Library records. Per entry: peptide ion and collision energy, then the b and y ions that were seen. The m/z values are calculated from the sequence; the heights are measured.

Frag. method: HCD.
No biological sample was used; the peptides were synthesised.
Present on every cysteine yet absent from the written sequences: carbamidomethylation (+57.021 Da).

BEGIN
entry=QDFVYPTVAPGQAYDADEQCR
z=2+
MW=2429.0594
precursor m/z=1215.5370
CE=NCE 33
1) 175.119|2 y1
2) 244.093|34 b2
3) 335.150|2 y2
4) 391.161|82 b3
5) 463.208|11 y3
6) 490.230|45 b4
7) 592.251|36 y4
8) 653.293|13 b5
9) 705.291|12 y12(2+)
10) 707.278|6 y5
11) 740.810|9 y13(2+)
12) 778.315|43 y6
13) 889.394|10 y16(2+)
14) 893.342|11 y7
15) 950.462|4 b8
16) 970.926|7 y17(2+)
17) 1021.499|4 b9
18) 1056.405|12 y8
19) 1093.994|2 y19(2+)
20) 1127.442|16 y9
21) 1255.501|2 y10
22) 1312.522|12 y11
23) 1409.575|100 y12
24) 1480.612|37 y13
25) 1579.681|5 y14
26) 1777.781|18 y16
27) 1940.844|2 y17
END

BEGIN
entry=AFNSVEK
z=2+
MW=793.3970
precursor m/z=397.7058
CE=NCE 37
1) 147.113|64 y1
2) 219.113|25 b2
3) 276.155|100 y2
4) 333.156|1 b3
5) 375.224|38 y3
6) 462.256|49 y4
7) 576.299|61 y5
8) 723.367|13 y6
END

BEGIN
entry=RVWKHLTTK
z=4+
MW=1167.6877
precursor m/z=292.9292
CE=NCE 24
1) 147.113|55 y1
2) 221.632|12 b3(2+)
3) 231.650|20 y4(2+)
4) 236.475|63 b5(3+)
5) 248.160|72 y2
6) 256.177|92 b2
7) 300.179|27 y5(2+)
8) 341.535|10 b8(3+)
9) 349.208|100 y3
10) 354.209|52 b5(2+)
11) 364.227|48 y6(2+)
12) 410.751|17 b6(2+)
13) 442.256|18 b3
14) 457.266|13 y7(2+)
15) 462.292|45 y4
16) 570.351|60 b4
17) 599.351|55 y5
END

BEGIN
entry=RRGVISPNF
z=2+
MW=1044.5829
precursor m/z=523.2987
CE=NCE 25
1) 166.086|47 y1
2) 280.129|11 y2
3) 313.210|16 b2
4) 335.211|20 b6(2+)
5) 377.182|79 y3
6) 383.738|4 b7(2+)
7) 440.759|100 b8(2+)
8) 464.214|32 y4
9) 469.299|4 b4
10) 582.383|10 b5
11) 669.415|4 b6
12) 733.388|5 y7
END

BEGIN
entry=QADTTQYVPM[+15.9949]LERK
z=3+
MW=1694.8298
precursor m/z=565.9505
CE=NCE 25
1) 147.113|5 y1
2) 200.103|4 b2
3) 303.214|6 y2
4) 395.218|80 y6(2+)
5) 432.257|2 y3
6) 444.752|12 y7(2+)
7) 526.284|28 y8(2+)
8) 545.341|2 y4
9) 590.313|25 y9(2+)
10) 640.837|40 y10(2+)
11) 645.284|10 b6
12) 691.361|12 y11(2+)
13) 692.376|5 y5
14) 748.874|26 y12(2+)
15) 775.369|1 b13(2+)
16) 784.393|12 y13(2+)
17) 789.429|100 y6
18) 808.347|10 b7
19) 888.497|6 y7
20) 907.416|1 b8
21) 1051.560|6 y8
END

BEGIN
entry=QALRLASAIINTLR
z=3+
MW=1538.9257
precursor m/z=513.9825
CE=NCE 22
1) 175.119|6 y1
2) 200.103|4 b2
3) 252.150|1 y4(2+)
4) 288.203|5 y2
5) 291.690|1 b5(2+)
6) 308.692|23 y5(2+)
7) 327.208|6 b6(2+)
8) 365.235|13 y6(2+)
9) 370.724|6 b7(2+)
10) 389.251|13 y3
11) 400.753|3 y7(2+)
12) 406.243|33 b8(2+)
13) 444.269|3 y8(2+)
14) 462.785|23 b9(2+)
15) 503.294|100 y4
16) 519.327|7 b10(2+)
17) 576.348|1 b11(2+)
18) 614.380|2 y11(2+)
19) 616.378|100 y5
20) 626.872|2 b12(2+)
21) 653.409|6 b6
22) 670.922|19 y12(2+)
23) 706.441|12 y13(2+)
24) 729.462|19 y6
25) 740.441|4 b7
26) 800.499|5 y7
27) 811.478|33 b8
28) 887.531|10 y8
29) 924.562|19 b9
END

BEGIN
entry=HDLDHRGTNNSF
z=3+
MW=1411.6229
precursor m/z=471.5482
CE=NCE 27
1) 166.086|59 y1
2) 253.093|13 b2
3) 253.118|18 y2
4) 366.177|2 b3
5) 387.686|8 b6(2+)
6) 466.720|6 y8(2+)
7) 481.204|29 y4
8) 523.742|39 b9(2+)
9) 524.234|20 y9(2+)
10) 580.763|100 b10(2+)
11) 580.776|100 y10(2+)
12) 624.279|19 b11(2+)
END